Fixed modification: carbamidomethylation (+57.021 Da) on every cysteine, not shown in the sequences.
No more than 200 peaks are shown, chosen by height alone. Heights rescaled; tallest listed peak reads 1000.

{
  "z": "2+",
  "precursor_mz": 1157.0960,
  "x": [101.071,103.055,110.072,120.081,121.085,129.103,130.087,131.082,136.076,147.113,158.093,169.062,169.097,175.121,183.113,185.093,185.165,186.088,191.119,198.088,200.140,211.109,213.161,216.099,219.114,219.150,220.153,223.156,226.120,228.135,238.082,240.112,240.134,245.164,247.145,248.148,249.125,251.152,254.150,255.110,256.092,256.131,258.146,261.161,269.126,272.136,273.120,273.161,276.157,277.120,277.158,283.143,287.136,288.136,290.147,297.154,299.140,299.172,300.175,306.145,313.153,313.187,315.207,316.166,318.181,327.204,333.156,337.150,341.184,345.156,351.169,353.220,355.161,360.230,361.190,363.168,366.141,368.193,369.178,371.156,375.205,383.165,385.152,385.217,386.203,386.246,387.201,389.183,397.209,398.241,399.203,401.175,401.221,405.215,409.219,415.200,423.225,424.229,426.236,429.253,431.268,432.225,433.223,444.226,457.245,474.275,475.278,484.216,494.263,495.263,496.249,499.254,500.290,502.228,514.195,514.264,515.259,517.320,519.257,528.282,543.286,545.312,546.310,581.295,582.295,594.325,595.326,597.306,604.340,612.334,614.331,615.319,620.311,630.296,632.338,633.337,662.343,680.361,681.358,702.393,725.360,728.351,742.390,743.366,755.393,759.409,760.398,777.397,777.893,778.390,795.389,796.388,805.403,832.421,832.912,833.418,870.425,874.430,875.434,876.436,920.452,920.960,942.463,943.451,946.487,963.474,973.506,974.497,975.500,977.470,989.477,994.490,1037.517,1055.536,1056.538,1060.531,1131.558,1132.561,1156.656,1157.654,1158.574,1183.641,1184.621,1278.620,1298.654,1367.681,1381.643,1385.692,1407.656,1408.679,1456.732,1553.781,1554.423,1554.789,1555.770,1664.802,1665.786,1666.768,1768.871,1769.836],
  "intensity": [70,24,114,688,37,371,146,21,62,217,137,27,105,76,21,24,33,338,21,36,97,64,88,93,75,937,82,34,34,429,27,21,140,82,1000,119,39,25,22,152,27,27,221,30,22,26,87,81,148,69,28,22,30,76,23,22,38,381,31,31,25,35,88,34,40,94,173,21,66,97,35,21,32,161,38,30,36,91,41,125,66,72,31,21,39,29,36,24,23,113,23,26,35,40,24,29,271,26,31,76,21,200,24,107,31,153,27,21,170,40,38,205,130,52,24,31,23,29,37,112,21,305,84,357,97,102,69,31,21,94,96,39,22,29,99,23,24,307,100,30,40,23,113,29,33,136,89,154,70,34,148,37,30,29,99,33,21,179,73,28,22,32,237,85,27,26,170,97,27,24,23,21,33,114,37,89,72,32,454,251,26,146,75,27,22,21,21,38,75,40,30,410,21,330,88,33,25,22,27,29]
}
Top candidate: FVINASQPASDKIFDVSAFEK (99%)
Mods: none
Theoretical neutral mass: 2312.1689 Da
Bond coverage: 19 of 20
Neutral mass: 2312.177 Da
Fragment ions: 101.071 [Imm-Q], 120.081 [Imm-F], 121.085 [Imm-F isotope], 129.103 [y1-H2O], 130.087 [y1-NH3], 147.113 [y1], 158.093 [int(NA-CO)], 169.097 [int(PA)], 185.165 [int(VI-CO)], 186.088 [int(NA)], 191.119 [int(AF-CO)], 198.088 [int(SQ-H2O)], 200.140 [int(IN-CO)], 213.161 [int(VI)], 216.099 [int(SQ)], 219.114 [int(AF)], 219.150 [a2], 220.153 [a2 isotope], 226.120 [int(QP)], 228.135 [int(IN)], 247.145 [b2], 248.148 [b2 isotope], 249.125 [int(FE-CO)], 255.110 [int(NAS-H2O)], 256.131 [int(PAS)], 258.146 [y2-H2O], 261.161 [int(IF)], 269.126 [int(ASQ-H2O)], 273.120 [int(NAS)], 276.157 [y2], 277.120 [int(FE)], 277.158 [y2 isotope], 287.136 [int(ASQ)], 288.136 [int(SAF-H2O)], 297.154 [int(QPA)], 299.172 [int(INA)], 300.175 [int(INA) isotope], 306.145 [int(SAF)], 313.153 [int(SQP)], 327.204 [int(VIN)], 360.230 [b3], 371.156 [int(PASD)], 386.203 [int(INAS)], 398.241 [int(VINA)], 405.215 [y3-H2O], 423.225 [y3], 424.229 [y3 isotope], 457.245 [b4-NH3], 474.275 [b4], 475.278 [b4 isotope], 494.263 [y4], 495.263 [y4 isotope], 499.254 [int(PASDK)], 528.282 [b5-NH3], 545.312 [b5], 546.310 [b5 isotope], 581.295 [y5], 582.295 [y5 isotope], 612.334 [int(PASDKI)], 614.331 [b6-H2O], 615.319 [b6-NH3], 632.338 [b6], 633.337 [b6 isotope], 662.343 [y6-H2O], 680.361 [y6], 681.358 [y6 isotope], 742.390 [b7-H2O], 743.366 [b7-NH3], 760.398 [b7], 777.397 [y14²⁺], 777.893 [y14²⁺ isotope], 778.390 [y14²⁺ 2nd isotope], 795.389 [y7], 796.388 [y7 isotope], 832.421 [y15-H2O²⁺], 832.912 [y15-NH3²⁺], 833.418 [y15-NH3²⁺ isotope], 920.452 [y17²⁺], 920.960 [y17²⁺ isotope], 942.463 [y8], 977.470 [y18²⁺], 1037.517 [y9-H2O], 1055.536 [y9], 1056.538 [y9 isotope], 1183.641 [y10], 1298.654 [y11], 1367.681 [y12-H2O], 1385.692 [y12], 1456.732 [y13], 1553.781 [y14], 1554.789 [y14 isotope], 1664.802 [y15-NH3], 1768.871 [y16]

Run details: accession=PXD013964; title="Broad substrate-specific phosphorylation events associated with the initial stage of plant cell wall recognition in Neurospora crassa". Material from Neurospora crassa was analysed. Sample details: strain: FGSC 2489; genotype: wild type; medium: Vogel's salts, pre-grown on 2% sucrose; treatment: cellobiose; dose: 0.5%; time: 2 minute. The proteins had been digested by trypsin. Instrument used: Q Exactive.